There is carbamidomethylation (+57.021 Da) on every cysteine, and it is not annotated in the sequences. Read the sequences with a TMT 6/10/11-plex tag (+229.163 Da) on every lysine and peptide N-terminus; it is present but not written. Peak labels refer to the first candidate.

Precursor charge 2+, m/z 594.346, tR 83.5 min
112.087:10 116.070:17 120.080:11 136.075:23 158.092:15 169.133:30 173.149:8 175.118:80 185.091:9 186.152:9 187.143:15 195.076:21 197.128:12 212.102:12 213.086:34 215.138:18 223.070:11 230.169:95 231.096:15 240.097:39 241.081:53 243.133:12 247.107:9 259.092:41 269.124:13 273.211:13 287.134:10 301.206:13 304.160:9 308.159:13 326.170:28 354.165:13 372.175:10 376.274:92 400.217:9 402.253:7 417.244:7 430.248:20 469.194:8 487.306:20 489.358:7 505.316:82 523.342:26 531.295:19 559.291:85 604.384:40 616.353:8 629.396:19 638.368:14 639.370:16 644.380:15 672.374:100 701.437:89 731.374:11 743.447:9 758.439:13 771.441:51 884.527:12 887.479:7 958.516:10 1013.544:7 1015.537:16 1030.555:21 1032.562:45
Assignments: 175.118 is y1 +R | 304.160 is y2 +E | 417.244 is y3 +L | 629.396 is y5 +LV | 758.439 is y6 +E | 887.479 is y7 +E | 301.206 is b1 +A | 430.248 is b2 +E | 559.291 is b3 +E | 672.374 is b4 +L | 771.441 is b5 +V | 884.527 is b6 +L | 158.092 is y1-NH3 | 287.134 is y2-NH3 | 400.217 is y3-NH3 | 273.211 is a1 | 402.253 is a2 | 531.295 is a3 | 644.380 is a4 | 743.447 is a5 | 354.165 is internal EEL-H2O | 372.175 is internal EEL | 112.087 is imm. R-NH3 | 230.169 is cleaved tag
Top candidate: AEELVLER
Est. probability: 0.99
Formula: C49[13C]4H91N12[15N]O17
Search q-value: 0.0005
Protein: Protein-glutamine gamma-glutamyltransferase 2 (TGM2, P21980)

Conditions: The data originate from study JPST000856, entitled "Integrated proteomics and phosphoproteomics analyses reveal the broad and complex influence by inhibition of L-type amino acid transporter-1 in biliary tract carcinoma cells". Derived from Homo sapiens. Experimental condition: strain: HuCCT1; material: biliary tract cancer cells; extract: whole proteome. Cleaved with trypsin. Acquired on Q Exactive.